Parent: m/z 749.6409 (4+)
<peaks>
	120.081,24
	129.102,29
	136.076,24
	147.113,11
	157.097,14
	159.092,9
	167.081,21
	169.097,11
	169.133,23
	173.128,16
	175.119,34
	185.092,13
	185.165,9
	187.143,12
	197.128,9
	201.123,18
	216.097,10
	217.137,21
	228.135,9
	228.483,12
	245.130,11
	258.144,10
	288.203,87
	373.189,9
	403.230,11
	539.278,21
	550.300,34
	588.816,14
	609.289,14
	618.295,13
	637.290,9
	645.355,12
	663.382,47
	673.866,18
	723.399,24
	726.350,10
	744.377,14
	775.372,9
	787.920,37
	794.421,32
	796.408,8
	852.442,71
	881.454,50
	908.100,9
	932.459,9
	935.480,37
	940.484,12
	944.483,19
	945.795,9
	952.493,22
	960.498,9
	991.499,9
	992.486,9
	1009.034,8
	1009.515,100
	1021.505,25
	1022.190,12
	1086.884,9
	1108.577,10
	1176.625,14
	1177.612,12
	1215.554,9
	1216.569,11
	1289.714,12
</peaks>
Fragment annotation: immonium F (120.081) | internal GV-CO (129.102) | internal GV (157.097) | internal PS-H2O (167.081) | internal PV-CO (169.133) | y1 (175.119) | internal PS (185.092) | internal PV (197.128) | internal GAS (216.097) | a2 (217.137) | internal VGA (228.135) | b2 (245.130) | internal EK (258.144) | y2 (288.203) | b3 (373.189) | y3 (403.230) | b9^2+ (539.278) | y4 (550.300) | b10^2+ (588.816) | b11^2+ (645.355) | y5 (663.382) | b12^2+ (673.866) | b13^2+ (723.399) | b6 (744.377) | b14^2+ (787.920) | y6 (794.421) | b15^2+ (852.442) | y7 (881.454) | b8 (940.484) | b17^2+ (944.483) | y8 (952.493) | y9-H2O (991.499) | y9-NH3 (992.486) | y9 (1009.515) | y10 (1108.577) | b10 (1176.625) | y11-H2O (1177.612) | b11 (1289.714)
Best match: IMQEKNPVHVIGVEEPSVGASMLFDIR (99%)
Calculated monoisotopic mass: 2994.5307 Da
Intensity explained: 73%
Cleavages seen: 21 of 26
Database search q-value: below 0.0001
Organism: Homo sapiens
Measured neutral mass: 2994.534 Da

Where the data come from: The sample was prepared from Homo sapiens. Sample details: strain: HEK-293T; material: nuclear extract; extract: mNeonGreen-Trap immunoprecipitation. Cleavage enzyme: trypsin. The instrument in this experiment was Orbitrap Exploris 480; ions were fragmented by HCD.